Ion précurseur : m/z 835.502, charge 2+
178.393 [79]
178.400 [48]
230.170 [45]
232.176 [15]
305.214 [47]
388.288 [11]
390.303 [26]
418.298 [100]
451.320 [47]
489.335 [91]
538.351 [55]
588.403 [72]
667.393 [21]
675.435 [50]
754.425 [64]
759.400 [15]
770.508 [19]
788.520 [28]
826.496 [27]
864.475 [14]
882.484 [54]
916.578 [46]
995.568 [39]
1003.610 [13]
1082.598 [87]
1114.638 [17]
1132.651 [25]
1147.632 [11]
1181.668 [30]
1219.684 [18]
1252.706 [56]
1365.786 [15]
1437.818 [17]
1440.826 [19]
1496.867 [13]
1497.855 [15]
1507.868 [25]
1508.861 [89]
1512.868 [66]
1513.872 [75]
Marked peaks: intact tag at 305.214, a1 at 390.303, b1 at 418.298, y1 at 451.320, b2 at 489.335, y2 at 538.351, b3 at 588.403, y3 at 667.393, b4 at 675.435, y4 at 754.425, b5-H2O at 770.508, b5 at 788.520, precursor-H2O²⁺ at 826.496, y5-H2O at 864.475, y5 at 882.484, b6 at 916.578, y6 at 995.568, b7 at 1003.610, y7 at 1082.598, b8-H2O at 1114.638, b8 at 1132.651, y8 at 1181.668, b9 at 1219.684, y9 at 1252.706
First choice: (tmtpro)-LAVSLQSESK(tmtpro) (prob. 0.99)
Mods: a TMTpro tag on the N-terminus and a TMTpro tag on K10; Chemical formula: C61[13C]14H130N14[15N]4O23; Calculated monoisotopic mass: 1668.9907 Da; Explained intensity: 65%; Bonds covered: 9 of 9; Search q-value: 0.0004; Precursor neutral mass: 1668.989 Da

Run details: Taxon: Saccharomyces cerevisiae. Recorded for this sample: strain: W303; material: cells; genotype: wild type; medium: YEPD (yeast extract, peptone, glucose); method: TMT isobaric labelling. The digesting enzyme was trypsin. Fragmentation technique: HCD.